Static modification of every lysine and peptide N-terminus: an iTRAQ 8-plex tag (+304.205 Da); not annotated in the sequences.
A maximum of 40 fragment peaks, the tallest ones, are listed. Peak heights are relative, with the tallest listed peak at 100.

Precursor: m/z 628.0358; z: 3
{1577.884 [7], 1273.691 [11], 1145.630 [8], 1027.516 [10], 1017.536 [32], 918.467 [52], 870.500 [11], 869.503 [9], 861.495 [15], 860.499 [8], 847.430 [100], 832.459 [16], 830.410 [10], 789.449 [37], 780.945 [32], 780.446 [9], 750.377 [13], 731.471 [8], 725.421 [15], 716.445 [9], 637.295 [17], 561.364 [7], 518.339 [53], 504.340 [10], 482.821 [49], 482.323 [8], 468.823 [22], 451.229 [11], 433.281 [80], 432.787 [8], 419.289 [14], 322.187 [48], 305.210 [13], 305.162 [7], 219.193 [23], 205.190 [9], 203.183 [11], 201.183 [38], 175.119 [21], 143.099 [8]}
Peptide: QKVAPLGEEFR, 0.99
Modified residues: only the fixed ones; Species: Bos taurus; Precursor neutral mass: 1881.086 Da; Residues the ladder does not order: G7-E8
Peak identities: y1 at 175.12; y2-NH3 at 305.16; tag ion at 305.21; y2 at 322.19; y3 at 451.23; b3++ at 482.82; b4++ at 518.34; y5 at 637.30; b8++ at 716.45; y10++ at 725.42; y6 at 750.38; y7-NH3 at 830.41; y7 at 847.43; y8 at 918.47; y9 at 1017.54

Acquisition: Taxon: Bos taurus. The sample: material: serum; extract: abundant protein depletion (ProteoMiner), tryptic peptides. Protease for the digest: trypsin. How were the spectra acquired? On LTQ Orbitrap, using HCD.